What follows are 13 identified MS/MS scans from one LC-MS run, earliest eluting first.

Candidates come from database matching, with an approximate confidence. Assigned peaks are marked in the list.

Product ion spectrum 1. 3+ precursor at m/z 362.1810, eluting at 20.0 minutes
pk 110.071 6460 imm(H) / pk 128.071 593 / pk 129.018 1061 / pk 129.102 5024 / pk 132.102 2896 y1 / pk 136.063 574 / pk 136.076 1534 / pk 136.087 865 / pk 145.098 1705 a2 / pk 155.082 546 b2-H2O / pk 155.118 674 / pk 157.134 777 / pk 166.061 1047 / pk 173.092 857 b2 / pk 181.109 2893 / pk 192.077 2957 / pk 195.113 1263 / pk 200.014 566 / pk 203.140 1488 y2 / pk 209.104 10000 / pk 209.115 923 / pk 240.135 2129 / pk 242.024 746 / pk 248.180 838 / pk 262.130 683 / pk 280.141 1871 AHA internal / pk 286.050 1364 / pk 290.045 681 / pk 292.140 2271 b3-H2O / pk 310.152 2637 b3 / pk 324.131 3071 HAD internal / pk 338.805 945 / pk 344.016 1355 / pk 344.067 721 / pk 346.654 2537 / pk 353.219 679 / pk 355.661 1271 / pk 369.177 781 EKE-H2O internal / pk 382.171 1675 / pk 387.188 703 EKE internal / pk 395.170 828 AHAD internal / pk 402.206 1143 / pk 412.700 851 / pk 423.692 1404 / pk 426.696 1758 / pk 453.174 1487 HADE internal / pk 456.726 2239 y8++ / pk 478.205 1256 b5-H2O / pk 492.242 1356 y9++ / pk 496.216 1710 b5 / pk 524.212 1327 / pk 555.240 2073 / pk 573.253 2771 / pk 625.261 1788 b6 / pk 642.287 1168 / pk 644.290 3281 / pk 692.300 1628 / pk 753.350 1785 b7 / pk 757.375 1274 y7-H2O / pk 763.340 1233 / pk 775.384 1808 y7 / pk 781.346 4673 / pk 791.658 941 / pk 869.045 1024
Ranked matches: {"TAHADEKEAL": "firm, 99%"}
Formula: C45H73N13O18 | Share of listed intensity explained: 36% | Order not fixed by the main ion series: A4-D5

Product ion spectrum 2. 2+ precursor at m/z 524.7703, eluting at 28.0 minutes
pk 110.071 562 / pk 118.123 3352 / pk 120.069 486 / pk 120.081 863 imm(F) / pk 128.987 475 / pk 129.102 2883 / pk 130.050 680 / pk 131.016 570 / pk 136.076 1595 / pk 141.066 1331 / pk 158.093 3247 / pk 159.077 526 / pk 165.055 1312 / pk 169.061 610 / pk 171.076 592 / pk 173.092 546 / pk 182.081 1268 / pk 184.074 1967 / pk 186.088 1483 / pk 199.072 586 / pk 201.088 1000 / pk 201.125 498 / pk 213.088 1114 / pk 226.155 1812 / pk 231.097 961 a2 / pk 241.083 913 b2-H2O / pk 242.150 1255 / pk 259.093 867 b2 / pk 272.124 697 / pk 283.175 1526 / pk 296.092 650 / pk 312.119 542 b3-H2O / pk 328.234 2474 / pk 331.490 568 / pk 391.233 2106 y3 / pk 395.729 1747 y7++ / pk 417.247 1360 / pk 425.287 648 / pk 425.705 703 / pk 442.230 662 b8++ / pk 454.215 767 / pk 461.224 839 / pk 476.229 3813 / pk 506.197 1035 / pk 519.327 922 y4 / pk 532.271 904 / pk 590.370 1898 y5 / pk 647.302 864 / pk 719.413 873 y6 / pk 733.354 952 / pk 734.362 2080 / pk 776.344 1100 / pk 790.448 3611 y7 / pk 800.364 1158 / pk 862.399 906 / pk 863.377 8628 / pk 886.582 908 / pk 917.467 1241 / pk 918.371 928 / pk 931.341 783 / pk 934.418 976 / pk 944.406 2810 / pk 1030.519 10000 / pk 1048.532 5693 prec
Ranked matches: {"EEAEAKPKF": "firm, 99%"}
Formula: C47H73N11O16 | Share of listed intensity explained: 22% | Order not fixed by the main ion series: P7-K8

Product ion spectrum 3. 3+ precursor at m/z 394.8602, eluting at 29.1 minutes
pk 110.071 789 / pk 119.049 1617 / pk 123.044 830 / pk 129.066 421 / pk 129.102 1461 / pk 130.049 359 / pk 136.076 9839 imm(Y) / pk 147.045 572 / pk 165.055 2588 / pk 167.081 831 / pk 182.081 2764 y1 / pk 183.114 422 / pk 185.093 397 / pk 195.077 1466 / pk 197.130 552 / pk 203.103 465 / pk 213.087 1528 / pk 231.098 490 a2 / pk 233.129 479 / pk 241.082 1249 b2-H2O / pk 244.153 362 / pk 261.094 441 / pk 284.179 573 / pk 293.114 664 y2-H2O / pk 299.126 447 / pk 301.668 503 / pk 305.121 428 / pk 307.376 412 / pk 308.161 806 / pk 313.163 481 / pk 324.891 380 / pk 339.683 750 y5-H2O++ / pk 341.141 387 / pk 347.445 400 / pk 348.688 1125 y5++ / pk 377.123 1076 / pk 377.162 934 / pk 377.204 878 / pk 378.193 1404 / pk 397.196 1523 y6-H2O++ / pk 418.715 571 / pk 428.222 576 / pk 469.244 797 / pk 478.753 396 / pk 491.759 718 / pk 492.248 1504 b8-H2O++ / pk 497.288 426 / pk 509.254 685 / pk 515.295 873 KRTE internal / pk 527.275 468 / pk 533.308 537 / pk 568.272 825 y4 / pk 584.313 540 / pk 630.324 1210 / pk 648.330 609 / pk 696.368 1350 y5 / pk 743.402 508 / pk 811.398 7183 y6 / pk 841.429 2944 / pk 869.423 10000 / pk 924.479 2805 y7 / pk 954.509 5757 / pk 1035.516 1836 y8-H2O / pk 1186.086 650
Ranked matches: {"EELDKRTEY": "firm, 99%"}
Formula: C50H79N13O20 | Share of listed intensity explained: 40% | Order not fixed by the main ion series: R6-E8

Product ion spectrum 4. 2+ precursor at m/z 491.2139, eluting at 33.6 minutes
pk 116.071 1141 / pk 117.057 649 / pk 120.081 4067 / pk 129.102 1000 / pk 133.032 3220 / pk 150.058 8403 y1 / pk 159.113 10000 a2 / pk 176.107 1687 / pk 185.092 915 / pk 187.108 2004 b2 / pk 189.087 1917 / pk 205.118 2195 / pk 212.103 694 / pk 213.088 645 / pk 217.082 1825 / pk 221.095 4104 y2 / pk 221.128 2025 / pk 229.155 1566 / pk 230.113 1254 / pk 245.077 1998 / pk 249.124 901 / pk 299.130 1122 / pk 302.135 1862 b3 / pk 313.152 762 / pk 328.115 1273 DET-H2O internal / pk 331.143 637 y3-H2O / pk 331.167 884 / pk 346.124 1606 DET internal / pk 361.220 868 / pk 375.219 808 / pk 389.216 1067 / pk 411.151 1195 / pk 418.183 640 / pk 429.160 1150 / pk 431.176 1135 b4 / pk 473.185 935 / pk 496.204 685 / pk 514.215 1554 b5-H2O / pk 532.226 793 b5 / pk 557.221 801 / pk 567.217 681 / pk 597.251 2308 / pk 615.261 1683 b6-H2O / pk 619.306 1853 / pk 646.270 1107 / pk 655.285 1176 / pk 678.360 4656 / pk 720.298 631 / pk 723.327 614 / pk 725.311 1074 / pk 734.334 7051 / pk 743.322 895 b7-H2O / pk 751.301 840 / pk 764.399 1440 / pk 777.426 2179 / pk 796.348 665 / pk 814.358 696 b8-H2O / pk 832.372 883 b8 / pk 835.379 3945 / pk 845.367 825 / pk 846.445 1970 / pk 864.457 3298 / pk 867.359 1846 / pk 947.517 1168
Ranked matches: {"SVDETTQAM": "firm, 99%"}
Formula: C38H64N10O18S | Share of listed intensity explained: 33% | Order not fixed by the main ion series: S1-V2, T6-Q7

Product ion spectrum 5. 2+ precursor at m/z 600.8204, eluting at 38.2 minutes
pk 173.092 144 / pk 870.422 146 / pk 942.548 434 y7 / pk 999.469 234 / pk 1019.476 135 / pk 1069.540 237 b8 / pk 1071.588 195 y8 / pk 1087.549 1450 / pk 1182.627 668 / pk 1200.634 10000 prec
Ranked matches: {"EEQRELQRL": "good, 90%"}
Formula: C49H85N17O18 | Share of listed intensity explained: 80% | Order not fixed by the main ion series: Q3-R8

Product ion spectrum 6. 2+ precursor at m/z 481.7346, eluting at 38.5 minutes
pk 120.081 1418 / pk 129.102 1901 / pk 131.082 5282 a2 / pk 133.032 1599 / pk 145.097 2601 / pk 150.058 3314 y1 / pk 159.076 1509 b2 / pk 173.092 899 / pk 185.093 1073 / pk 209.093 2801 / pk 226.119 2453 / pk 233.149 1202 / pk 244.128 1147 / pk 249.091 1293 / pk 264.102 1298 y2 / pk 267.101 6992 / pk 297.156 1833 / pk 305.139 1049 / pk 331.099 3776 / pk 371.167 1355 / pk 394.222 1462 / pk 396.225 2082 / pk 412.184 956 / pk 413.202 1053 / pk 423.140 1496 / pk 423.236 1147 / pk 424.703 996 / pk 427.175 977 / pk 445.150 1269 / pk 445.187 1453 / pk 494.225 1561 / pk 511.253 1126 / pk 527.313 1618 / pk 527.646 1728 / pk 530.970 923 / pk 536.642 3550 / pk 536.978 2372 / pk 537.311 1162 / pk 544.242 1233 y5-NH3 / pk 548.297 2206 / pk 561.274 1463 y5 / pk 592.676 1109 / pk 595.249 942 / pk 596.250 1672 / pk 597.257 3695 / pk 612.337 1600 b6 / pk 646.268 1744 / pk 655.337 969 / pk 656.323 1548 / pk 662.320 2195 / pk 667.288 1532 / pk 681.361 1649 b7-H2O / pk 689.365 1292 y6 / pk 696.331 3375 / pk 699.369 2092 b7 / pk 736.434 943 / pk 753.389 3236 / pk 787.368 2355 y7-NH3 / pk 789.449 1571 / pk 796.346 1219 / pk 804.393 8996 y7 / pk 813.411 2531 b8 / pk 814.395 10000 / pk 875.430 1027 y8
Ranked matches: {"SADKPLSNM": "firm, 99%"}
Formula: C39H67N11O15S | Share of listed intensity explained: 27% | Order not fixed by the main ion series: P5-L6

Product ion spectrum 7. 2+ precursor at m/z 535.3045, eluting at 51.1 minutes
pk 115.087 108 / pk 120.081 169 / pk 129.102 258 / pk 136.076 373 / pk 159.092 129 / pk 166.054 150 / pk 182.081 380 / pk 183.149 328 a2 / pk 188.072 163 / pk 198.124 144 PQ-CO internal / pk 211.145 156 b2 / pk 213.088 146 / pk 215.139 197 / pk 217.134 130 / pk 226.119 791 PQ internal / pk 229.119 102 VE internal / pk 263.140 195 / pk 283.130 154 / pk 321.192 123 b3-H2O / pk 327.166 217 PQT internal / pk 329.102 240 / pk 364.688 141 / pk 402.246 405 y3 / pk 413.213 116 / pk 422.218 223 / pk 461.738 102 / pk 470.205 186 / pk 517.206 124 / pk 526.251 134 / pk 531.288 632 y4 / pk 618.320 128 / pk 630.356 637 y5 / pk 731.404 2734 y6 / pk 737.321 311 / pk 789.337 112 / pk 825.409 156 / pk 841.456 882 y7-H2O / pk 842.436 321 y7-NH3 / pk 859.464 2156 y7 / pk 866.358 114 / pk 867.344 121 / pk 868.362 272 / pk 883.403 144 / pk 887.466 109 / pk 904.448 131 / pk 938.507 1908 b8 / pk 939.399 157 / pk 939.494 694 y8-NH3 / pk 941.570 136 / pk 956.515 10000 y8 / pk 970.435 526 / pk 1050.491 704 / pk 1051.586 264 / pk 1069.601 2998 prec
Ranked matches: {"IPQTVENRL": "firm, 99%"}
Formula: C46H80N14O15 | Share of listed intensity explained: 78% | Order not fixed by the main ion series: N7-R8

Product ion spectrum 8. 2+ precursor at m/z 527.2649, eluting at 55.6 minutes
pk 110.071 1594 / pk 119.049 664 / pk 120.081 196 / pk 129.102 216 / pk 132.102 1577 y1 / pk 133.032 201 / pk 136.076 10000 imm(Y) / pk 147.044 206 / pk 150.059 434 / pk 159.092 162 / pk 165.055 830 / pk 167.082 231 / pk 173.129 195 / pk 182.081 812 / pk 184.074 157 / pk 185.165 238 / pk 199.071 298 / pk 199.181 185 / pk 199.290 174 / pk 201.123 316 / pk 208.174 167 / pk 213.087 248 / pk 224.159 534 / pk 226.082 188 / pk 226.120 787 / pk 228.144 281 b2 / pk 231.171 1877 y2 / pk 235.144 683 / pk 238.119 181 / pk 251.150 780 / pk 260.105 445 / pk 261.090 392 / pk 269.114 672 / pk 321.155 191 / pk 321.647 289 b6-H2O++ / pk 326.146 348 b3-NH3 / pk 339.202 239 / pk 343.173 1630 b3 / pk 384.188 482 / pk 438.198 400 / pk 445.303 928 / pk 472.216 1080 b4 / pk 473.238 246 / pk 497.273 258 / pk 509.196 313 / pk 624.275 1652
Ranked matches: {"RADESTYVL": "good, 90%"}
Formula: C45H72N12O17 | Share of listed intensity explained: 50% | Order not fixed by the main ion series: R1-A2, S5-Y7

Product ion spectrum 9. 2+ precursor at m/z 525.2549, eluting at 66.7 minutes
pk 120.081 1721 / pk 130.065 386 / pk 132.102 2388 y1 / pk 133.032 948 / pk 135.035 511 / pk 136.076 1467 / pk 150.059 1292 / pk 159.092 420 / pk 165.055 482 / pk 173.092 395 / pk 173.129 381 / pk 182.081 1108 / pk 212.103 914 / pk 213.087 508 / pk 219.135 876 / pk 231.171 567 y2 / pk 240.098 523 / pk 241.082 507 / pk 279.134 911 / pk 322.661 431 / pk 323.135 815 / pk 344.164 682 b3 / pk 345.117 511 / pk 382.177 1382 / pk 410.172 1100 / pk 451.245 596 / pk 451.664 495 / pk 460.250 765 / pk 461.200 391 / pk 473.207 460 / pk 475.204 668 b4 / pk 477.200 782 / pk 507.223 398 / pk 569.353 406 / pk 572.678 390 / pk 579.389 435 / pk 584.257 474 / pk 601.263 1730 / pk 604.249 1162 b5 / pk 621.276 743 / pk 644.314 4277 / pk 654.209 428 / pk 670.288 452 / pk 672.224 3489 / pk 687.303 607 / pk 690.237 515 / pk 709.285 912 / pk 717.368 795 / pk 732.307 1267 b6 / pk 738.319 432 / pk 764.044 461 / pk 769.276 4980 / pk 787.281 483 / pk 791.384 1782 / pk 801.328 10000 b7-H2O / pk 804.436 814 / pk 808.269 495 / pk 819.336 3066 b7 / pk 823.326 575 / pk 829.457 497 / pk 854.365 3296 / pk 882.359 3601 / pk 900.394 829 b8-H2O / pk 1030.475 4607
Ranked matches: {"M[Oxidation]PVMEQSVL": "good, 90%", "MPVM[Oxidation]EQSVL": "speculative, 10%"}
The doubt is over which residue is modified.
Formula: C44H76N10O15S2 | Share of listed intensity explained: 26% | Order not fixed by the main ion series: M1-V3

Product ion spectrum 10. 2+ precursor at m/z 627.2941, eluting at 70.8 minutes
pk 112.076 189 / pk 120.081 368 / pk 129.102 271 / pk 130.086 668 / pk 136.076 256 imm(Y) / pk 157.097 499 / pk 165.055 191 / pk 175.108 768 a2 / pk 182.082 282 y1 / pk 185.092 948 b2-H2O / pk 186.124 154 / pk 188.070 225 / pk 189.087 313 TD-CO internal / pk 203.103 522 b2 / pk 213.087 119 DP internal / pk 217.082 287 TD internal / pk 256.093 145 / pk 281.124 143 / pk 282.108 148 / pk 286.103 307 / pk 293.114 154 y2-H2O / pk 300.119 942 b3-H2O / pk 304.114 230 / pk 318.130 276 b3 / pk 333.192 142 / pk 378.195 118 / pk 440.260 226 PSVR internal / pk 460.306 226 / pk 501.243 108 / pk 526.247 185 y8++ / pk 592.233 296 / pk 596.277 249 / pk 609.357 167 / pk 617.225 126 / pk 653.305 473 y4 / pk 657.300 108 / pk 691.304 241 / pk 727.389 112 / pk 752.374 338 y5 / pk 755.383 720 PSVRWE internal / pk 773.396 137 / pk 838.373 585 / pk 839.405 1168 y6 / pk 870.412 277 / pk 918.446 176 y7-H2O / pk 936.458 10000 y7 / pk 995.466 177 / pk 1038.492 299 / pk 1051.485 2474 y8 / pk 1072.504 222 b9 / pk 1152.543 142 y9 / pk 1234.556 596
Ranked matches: {"TTDPSVRWEY": "firm, 99%"}
Formula: C56H80N14O19 | Share of listed intensity explained: 74% | Order not fixed by the main ion series: R7-E9

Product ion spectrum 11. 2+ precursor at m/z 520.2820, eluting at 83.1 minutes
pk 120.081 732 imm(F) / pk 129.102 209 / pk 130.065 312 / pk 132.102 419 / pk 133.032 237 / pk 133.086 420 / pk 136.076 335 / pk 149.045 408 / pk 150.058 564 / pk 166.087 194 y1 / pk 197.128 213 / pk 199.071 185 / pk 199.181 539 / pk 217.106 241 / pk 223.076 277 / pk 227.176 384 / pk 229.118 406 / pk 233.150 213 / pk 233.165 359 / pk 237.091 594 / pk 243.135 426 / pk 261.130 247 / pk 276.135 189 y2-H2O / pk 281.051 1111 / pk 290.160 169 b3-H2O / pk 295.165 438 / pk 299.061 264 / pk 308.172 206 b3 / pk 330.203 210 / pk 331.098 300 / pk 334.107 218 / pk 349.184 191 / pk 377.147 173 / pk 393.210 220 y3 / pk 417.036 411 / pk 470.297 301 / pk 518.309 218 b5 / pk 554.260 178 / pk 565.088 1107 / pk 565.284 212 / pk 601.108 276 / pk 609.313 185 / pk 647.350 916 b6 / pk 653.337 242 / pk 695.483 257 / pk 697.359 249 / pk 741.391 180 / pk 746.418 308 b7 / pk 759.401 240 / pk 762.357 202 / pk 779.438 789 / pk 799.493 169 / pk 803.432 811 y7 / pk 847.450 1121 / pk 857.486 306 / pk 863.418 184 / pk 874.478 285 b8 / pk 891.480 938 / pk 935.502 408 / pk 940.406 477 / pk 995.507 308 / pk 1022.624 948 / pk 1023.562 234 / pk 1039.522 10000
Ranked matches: {"HVAPLEVQF": "good, 90%"}
Formula: C49H74N12O13 | Share of listed intensity explained: 12% | Order not fixed by the main ion series: H1-V2, P4-L5

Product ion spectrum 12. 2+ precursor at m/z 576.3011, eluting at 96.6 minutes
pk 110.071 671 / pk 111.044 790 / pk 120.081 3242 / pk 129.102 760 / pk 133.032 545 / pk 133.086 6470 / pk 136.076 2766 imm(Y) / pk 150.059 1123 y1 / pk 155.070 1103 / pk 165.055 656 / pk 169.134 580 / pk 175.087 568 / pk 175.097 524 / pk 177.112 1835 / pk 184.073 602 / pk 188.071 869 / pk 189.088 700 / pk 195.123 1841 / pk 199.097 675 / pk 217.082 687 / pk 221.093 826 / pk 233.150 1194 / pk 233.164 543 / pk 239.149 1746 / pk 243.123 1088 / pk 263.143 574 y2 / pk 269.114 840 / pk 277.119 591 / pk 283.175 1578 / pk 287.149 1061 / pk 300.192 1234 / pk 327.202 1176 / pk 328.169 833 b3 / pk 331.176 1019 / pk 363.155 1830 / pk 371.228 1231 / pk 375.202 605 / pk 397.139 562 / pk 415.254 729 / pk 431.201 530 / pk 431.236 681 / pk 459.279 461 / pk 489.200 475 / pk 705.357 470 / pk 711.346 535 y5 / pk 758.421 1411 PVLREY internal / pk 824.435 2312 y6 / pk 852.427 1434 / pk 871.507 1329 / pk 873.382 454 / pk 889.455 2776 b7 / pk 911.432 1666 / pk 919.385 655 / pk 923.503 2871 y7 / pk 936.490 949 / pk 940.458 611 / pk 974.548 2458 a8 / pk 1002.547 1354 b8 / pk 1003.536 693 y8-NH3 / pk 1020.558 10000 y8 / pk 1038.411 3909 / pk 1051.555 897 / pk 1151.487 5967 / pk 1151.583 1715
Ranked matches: {"MPVLREYLM": "firm, 99%"}
Formula: C52H86N12O13S2 | Share of listed intensity explained: 32% | Order not fixed by the main ion series: R5-Y7

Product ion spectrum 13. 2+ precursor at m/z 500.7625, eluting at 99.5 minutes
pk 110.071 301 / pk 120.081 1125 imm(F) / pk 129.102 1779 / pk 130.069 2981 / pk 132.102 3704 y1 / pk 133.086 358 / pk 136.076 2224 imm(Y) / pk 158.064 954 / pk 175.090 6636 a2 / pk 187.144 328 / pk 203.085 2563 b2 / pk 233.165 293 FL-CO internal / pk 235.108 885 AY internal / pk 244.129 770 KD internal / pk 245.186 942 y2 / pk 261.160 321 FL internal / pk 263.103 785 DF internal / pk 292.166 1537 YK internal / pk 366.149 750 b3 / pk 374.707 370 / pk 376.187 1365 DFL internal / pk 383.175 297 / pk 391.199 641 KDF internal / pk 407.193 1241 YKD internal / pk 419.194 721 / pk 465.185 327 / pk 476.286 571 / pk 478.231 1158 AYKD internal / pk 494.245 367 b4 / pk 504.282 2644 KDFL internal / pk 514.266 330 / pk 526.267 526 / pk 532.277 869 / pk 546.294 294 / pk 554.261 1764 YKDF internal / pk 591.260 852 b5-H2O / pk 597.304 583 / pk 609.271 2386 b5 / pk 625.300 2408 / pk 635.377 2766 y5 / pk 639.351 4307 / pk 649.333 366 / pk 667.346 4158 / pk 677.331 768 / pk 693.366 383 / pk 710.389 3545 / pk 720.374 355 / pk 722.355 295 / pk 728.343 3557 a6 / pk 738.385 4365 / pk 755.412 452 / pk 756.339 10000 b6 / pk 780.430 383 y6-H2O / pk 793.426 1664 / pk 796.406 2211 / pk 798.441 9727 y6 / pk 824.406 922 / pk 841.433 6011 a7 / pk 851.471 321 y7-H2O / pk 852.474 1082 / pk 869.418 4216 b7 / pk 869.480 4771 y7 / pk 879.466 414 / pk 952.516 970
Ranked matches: {"MAYKDFLL": "firm, 99%"}
Formula: C48H73N9O12S | Share of listed intensity explained: 66% | Order not fixed by the main ion series: none

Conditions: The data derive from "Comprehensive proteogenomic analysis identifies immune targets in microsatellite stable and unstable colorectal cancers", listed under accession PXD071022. Taxon: Homo sapiens. HLA class I immunopeptidomics of primary colorectal tumours was combined with matched RNA-seq. The aim was to find tumour-associated and aberrantly expressed tumour-specific antigens, and to test whether microsatellite-stable tumours are antigen poor compared with microsatellite-unstable ones. Each tumour gave one immunoprecipitation, injected twice. Conditions of this sample: material: primary tumor tissue (rectum); clinical group: rectum adenocarcinoma; extract: HLA class I peptides (W6/32 immunoprecipitation). Protease treatment was omitted before the peptides were measured. Instrument: Orbitrap Ascend.